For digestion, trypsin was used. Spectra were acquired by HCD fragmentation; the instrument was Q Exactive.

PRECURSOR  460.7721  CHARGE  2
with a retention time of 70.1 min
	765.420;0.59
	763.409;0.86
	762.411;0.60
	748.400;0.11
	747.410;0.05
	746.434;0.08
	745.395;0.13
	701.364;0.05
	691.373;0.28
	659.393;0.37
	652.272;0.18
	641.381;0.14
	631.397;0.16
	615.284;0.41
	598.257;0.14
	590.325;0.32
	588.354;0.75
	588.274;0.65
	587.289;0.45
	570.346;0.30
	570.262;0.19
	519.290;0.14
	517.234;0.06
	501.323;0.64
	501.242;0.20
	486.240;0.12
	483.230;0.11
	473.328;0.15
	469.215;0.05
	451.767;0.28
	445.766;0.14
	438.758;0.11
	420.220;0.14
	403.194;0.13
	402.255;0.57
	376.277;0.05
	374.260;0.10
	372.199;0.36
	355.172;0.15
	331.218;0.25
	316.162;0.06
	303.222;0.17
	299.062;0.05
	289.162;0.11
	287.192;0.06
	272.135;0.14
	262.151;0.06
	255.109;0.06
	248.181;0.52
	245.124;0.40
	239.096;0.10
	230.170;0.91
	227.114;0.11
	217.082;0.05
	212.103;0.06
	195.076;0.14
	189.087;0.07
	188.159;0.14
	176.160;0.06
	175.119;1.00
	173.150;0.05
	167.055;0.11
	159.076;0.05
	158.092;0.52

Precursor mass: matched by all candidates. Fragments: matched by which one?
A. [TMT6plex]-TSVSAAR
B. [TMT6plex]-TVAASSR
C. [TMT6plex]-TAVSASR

[TMT6plex]-TAVSASR, labeled C.

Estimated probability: 0.99
Fragment assignments: 158.092: y1-NH3, 159.076: int(SA), 175.119: y1, 230.170: cleaved tag, 245.124: y2-NH3, 262.151: y2, 303.222: a1, 316.162: y3-NH3, 331.218: b1, 374.260: a2, 402.255: b2, 403.194: y4-NH3, 420.220: y4, 451.767: precursor-H2O 2+, 473.328: a3, 501.323: b3, 519.290: y5, 570.346: b4-H2O, 588.354: b4, 590.325: y6, 631.397: a5, 641.381: b5-H2O, 659.393: b5